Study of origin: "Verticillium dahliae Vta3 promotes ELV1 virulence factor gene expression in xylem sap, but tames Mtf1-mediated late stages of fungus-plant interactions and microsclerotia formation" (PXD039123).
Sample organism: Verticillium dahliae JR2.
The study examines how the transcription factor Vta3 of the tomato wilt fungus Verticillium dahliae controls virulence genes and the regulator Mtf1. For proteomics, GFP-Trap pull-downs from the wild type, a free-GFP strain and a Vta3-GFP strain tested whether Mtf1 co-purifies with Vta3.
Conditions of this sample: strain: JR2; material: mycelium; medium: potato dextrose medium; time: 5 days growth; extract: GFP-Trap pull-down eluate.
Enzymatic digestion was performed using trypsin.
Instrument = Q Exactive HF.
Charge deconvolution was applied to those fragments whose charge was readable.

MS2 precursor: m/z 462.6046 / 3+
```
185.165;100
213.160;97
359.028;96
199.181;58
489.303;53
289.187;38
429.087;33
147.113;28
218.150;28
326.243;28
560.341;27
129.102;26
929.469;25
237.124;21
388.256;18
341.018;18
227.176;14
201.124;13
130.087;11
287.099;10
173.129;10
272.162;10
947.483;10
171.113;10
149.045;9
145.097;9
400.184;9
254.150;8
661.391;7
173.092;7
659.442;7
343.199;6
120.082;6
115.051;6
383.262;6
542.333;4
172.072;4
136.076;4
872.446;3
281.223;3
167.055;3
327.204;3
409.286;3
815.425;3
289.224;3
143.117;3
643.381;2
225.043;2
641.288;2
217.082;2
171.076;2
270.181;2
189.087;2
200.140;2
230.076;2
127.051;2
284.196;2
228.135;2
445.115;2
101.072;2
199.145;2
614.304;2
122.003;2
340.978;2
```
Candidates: {"IVIIGGGDTATVAAK": 0.99}
Modified residues: none
Formula: C61H108N16O20
Calculated mass: 1384.7926 Da
Intensity explained: 72%
Cleavages seen: 10 of 14
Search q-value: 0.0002
Order not fixed by the main ion series: I1-V2, G5-D8
Peak annotations: 115.05 [internal-GG], 129.10 [y1-H2O], 130.09 [y1-NH3], 143.12 [internal-IG-CO], 145.10 [y3²⁺], 147.11 [y1], 171.11 [internal-IG], 172.07 [internal-GGG], 173.09 [internal-TA], 185.17 [a2], 189.09 [internal-DT-CO], 199.18 [internal-II-CO], 200.14 [y2-H2O], 201.12 [y2-NH3], 213.16 [b2], 217.08 [internal-DT], 218.15 [y2], 227.18 [internal-II], 228.14 [internal-IGG], 230.08 [internal-GGD], 272.16 [y3-NH3], 284.20 [internal-IIG], 287.10 [internal-GGGD], 289.19 [y3], 326.24 [b3], 343.20 [internal-ATVA], 388.26 [y4], 489.30 [y5], 542.33 [y6-H2O], 560.34 [y6], 643.38 [y7-H2O], 661.39 [y7], 815.43 [y9-H2O], 872.45 [y10-H2O], 929.47 [y11-H2O], 947.48 [y11]